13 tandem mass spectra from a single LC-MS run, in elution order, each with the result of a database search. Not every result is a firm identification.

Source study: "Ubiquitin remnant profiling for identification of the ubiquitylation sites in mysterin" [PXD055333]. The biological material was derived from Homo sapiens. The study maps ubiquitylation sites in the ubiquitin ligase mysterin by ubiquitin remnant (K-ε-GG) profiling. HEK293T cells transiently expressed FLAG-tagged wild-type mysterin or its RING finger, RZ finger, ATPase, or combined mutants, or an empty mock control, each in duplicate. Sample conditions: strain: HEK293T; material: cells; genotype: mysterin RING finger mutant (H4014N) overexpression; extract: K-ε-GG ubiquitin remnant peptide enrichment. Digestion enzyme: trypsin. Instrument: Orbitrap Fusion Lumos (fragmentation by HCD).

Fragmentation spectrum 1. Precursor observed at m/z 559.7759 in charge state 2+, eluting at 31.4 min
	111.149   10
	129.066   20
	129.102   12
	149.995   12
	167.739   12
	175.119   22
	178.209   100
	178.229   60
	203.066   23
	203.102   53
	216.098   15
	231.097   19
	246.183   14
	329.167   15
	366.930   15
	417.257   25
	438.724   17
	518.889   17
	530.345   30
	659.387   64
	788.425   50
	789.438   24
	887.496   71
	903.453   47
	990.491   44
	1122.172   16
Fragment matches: y1 +R (175.12); y2 +K[GG] (417.26); y3 +I (530.35); y4 +E (659.39); y5 +E (788.43); y6 +D (903.45); y7 +S (990.49); b2 +GA (129.07); b3 +S (216.10)
Matches:
1. GASDEEIK[GG]R: 0.99

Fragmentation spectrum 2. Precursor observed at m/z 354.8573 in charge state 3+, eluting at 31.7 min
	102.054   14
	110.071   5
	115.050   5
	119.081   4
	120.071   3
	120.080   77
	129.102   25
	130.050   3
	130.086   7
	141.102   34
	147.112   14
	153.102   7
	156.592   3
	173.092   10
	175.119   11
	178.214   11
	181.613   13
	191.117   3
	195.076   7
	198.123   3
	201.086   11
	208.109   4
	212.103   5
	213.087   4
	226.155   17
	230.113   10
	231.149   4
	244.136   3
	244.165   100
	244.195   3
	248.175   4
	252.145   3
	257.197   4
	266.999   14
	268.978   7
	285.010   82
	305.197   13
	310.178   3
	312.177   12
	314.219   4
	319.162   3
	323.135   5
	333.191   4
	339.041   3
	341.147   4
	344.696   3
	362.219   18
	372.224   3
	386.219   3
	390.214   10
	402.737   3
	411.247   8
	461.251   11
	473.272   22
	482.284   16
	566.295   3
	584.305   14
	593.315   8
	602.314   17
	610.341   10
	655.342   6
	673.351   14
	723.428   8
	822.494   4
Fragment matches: y1 +K (147.11); y2 +P (244.17); y3 +Q (372.22); y4 +T (473.27); y5 +E (602.31); y6 +A (673.35); b2 +K[GG]F (390.21); b3 +A (461.25); y1-H2O (129.10); y1-NH3 (130.09); y2-H2O (226.16); y5-H2O (584.31); y6-H2O (655.34); a2 (362.22); int. AE-CO (173.09); int. AE (201.09); int. TQ-H2O (212.10); int. TQ (230.11); immonium E (102.05); immonium F (120.08)
Matches:
1. K[GG]FAETQPK: 0.99

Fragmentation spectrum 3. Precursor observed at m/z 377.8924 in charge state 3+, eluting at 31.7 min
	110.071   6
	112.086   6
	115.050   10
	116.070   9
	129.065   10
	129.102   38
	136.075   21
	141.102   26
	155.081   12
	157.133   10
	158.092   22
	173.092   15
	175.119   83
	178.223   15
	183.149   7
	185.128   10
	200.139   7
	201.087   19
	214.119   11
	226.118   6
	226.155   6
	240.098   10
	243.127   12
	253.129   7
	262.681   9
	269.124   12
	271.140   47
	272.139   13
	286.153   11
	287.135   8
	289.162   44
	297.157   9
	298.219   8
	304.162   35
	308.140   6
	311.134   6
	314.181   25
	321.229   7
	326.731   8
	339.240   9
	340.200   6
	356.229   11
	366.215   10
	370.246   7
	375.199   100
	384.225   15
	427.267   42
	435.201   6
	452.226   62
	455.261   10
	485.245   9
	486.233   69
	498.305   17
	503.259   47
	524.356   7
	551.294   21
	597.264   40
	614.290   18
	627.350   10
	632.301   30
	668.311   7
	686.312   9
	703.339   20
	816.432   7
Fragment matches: y1 +R (175.12); y3 +GG (289.16); y4 +Y (452.23); y5 +V (551.29); b2 +KP (226.16); b3 +L (339.24); y1-NH3 (158.09); y3-NH3 (272.14); y4-NH3 (435.20); b3-H2O (321.23); immonium R-NH3 (112.09); immonium Y (136.08)
Matches:
1. KPLK[GG]VYGGR: 0.98

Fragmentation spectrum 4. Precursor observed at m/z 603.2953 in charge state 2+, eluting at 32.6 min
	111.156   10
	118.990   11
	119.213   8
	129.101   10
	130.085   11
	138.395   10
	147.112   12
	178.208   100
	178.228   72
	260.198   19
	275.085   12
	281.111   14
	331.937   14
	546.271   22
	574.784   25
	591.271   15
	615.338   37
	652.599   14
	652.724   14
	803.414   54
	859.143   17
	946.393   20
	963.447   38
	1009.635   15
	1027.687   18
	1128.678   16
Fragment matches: y1 +K (147.11); y2 +I (260.20); y5 +PEE (615.34); y7 +ST (803.41); y8 +C[Carbamidomethyl] (963.45); b7 (946.39); y1-H2O (129.10); y1-NH3 (130.09)
Matches:
1. K[GG]C[Carbamidomethyl]STPEEIK: 0.99

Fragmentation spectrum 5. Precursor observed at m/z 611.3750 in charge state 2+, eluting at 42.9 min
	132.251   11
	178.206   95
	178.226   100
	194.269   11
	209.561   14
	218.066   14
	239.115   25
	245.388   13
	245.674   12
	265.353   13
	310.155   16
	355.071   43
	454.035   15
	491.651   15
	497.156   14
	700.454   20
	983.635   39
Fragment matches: y5 (700.45); y8 +AVL (983.64); b2 +TH (239.12); b3 +A (310.16)
Matches:
1. THAVLVALK[GG]R: 0.90

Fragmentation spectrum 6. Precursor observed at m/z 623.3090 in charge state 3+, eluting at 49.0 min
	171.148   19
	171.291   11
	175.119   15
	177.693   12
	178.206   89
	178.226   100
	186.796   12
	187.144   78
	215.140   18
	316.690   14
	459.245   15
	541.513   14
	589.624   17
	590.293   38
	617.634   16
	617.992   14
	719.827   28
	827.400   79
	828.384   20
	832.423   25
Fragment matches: y1 +R (175.12); y3 +HF (459.25); y4 +M (590.29); y5 +K[GG] (832.42); y10^2+ (719.83); y12^2+ +SK (827.40); y13^3+ +L (589.62); b2 +TL (215.14); a2 (187.14); prec-NH3^3+ (617.63)
Matches:
1. TLSKDDVNYK[GG]MHFR: 0.90

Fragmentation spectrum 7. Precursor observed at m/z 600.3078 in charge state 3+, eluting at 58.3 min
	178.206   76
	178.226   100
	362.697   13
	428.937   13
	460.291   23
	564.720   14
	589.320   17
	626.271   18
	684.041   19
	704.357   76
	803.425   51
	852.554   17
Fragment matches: y4 (460.29); y5 +E (589.32); y6 +D (704.36); y7 +V (803.43)
Matches:
1. APSK[GG]PWSQVDEATIR: 0.90

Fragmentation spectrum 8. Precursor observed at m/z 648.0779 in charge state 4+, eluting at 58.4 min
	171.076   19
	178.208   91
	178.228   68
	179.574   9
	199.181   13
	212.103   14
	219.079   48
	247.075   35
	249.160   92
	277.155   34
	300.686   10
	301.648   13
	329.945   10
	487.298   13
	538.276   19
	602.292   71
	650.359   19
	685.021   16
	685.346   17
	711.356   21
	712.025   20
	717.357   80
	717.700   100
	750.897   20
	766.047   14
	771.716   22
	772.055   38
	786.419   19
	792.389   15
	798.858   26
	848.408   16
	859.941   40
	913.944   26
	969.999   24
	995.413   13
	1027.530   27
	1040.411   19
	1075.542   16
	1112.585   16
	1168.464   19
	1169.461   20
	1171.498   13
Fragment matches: y4 (487.30); y5 +Y (650.36); y8 +GK[GG]Y (1112.59); y15^2+ (970.00); y16^3+ +N (685.02); y17^2+ +P (1075.54); y17^3+ (717.36); y17^4+ (538.28); y18^3+ +Y (771.72); b2 +YL (277.16); a2 (249.16); y18^3+ M+1 (772.06)
Matches:
1. YLYPNIDKDHAFGK[GG]YYSRPK: 0.85
2. something unlisted: 0.15

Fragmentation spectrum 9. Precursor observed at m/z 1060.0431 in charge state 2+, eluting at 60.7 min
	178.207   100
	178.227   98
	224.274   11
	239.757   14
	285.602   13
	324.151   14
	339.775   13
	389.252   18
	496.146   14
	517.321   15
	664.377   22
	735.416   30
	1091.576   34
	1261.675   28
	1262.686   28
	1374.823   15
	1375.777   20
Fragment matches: y2 +K[GG]K (389.25); y4 +FQ (664.38); y5 +A (735.42); y8 +DQI (1091.58); y10 +AV (1261.68); y10 M+1 (1262.69)
Matches:
1. TGESQNQLAVDQIAFQK[GG]K: 0.85
2. something unlisted: 0.15

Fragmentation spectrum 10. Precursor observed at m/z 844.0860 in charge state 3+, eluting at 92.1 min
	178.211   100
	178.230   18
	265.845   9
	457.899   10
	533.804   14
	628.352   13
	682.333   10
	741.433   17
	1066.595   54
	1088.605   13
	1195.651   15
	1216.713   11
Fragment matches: y4 (628.35); y5 +L (741.43); y8 +PLD (1066.60); y8^2+ (533.80); y9 +E (1195.65)
Matches:
1. C[Carbamidomethyl]TSNPAEIAMFLEPLDLPNK[GG]R: 0.60
2. something unlisted: 0.40

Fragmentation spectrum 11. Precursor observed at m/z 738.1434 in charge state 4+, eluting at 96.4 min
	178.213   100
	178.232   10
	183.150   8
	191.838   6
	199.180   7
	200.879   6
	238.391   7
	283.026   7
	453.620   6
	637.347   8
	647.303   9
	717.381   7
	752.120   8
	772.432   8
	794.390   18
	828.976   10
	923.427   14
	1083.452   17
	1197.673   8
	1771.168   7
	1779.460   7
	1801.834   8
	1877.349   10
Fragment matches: y7 (794.39); y8 +E (923.43); y9 +C[Carbamidomethyl] (1083.45); y11^2+ +PL (647.30); b13^2+ (772.43); b14^2+ +I (828.98)
Matches:
1. ALFK[GG]PGAWFKGILIPLC[Carbamidomethyl]ESGTC[Carbamidomethyl]TLR: 0.35
2. ALFKPGAWFK[GG]GILIPLC[Carbamidomethyl]ESGTC[Carbamidomethyl]TLR: 0.25
3. something unlisted: 0.40
The site of the modification is ambiguous.

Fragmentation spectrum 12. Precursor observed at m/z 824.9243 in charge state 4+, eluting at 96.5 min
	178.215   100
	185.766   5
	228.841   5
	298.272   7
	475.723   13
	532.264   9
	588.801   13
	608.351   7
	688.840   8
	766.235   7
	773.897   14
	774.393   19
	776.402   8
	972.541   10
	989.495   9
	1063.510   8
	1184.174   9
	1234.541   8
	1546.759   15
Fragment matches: y14 (1546.76); y14^2+ (773.90); b8^2+ (475.72); b9 +I (1063.51); b9^2+ (532.26); b10^2+ +L (588.80); y14^2+ M+1 (774.39)
Matches:
1. RVHPSEDEILAQYLVPATC[Carbamidomethyl]K[GG]AAAVLGMDK: 0.50
2. RVHPSEDEILAQYLVPATC[Carbamidomethyl]KAAAVLGMDK[GG]: 0.10
3. something unlisted: 0.40
The site of the modification is ambiguous.

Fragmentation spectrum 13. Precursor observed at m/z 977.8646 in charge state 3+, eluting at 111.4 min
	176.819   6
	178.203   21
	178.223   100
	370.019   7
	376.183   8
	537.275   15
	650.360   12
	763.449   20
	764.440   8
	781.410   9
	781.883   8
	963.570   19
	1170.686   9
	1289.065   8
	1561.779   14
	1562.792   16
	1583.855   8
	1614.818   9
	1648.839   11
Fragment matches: y4 (537.28); y5 +L (650.36); y6 +L (763.45); y8 +SL (963.57); y13 (1561.78); y13^2+ (781.41); y14 +S (1648.84); b10 (1170.69); y13 M+1 (1562.79)
Matches:
1. ELFK[GG]LVVGGLLSPEEDQSLLLSQFR: 0.90